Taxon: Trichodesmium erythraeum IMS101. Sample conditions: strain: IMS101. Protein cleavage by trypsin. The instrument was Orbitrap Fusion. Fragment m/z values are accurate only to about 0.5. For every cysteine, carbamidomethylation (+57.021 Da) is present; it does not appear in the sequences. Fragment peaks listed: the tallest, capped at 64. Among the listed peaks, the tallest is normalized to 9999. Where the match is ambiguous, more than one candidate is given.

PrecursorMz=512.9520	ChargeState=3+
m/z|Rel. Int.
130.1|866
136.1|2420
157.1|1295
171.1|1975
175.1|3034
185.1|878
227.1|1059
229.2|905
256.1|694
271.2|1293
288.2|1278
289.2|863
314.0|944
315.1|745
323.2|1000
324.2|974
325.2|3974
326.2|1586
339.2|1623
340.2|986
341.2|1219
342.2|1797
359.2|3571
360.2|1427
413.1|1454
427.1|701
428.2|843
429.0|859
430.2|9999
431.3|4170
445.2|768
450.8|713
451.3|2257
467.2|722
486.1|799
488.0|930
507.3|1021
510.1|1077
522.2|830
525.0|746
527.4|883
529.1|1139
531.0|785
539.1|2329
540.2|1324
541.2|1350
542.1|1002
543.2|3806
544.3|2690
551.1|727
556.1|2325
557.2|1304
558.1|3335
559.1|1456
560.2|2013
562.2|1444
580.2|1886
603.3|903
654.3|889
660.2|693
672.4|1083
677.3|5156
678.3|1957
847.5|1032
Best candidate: IAATAVYGLPELYR
P(correct): 98%
Chemical formula: C72H113N17O20 | Calculated monoisotopic mass: 1535.8348 Da | Stretches of unproven order: I1-A2, T4-A5, G8-L9, L12-Y13
Interpreted peaks: 136.1 [imm Y], 157.1 [a2 or y1-H2O], 175.1 [y1], 185.1 [b2], 256.1 [b3], 339.2 [b4-H2O or y5^2+], 428.2 [b5], 451.3 [y3], 507.3 [precursor-H2O^3+], 527.4 [b6], 580.2 [y4], 660.2 [y5-NH3], 677.3 [y5], 678.3 [y5 isotope], 847.5 [y7]